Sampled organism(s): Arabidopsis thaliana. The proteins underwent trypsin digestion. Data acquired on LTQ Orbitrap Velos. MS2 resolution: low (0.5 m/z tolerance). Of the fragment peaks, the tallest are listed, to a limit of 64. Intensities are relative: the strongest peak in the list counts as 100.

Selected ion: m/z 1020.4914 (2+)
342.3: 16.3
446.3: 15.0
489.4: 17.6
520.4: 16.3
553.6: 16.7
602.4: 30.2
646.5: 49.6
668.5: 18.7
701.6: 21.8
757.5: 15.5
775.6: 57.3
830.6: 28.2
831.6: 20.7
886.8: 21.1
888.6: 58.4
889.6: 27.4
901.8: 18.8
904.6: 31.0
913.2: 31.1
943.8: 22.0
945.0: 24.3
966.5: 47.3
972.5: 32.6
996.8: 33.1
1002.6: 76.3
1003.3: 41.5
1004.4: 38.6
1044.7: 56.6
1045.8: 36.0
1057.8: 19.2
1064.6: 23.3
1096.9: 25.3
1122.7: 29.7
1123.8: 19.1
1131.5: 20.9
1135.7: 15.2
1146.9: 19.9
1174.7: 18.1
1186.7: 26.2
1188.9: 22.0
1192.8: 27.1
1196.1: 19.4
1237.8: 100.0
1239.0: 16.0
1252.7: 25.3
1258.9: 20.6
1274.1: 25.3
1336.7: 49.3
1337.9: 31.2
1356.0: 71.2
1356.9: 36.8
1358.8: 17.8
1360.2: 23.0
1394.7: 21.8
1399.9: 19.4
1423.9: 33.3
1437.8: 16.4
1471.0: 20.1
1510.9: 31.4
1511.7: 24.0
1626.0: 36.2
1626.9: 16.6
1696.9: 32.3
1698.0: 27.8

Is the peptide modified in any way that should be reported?
No, nothing to report.

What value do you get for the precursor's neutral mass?
In daltons, 2038.968, from (m/z − 1.00728) × 2.

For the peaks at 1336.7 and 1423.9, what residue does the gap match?
Spacing 87.2 -> serine (S), residue mass 87.0.

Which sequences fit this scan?
SQQADSSVDSFLESLGLEK (99%)

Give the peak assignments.
1237.8 is y11 | 888.6 is y8 | 775.6 is y7 | 646.5 is y6 | 1336.7 is y12 | 1626.0 is y15 | 1423.9 is y13 | 1696.9 is y16 | 1510.9 is y14 | 1337.9 is y12 M+1 | 913.2 is y17++ | 1122.7 is y10 | 1698.0 is y16 M+1 | 889.6 is y8 M+1 | 1511.7 is y14 M+1 | 1394.7 is b13 | 1123.8 is y10 M+1 | 1626.9 is y15 M+1 | 1239.0 is y11 M+1 | 757.5 is y7-H2O | 446.3 is y4

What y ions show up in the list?
y4, y6, y7, y8, y10, y11, y12, y13, y14, y15, y16 and y17.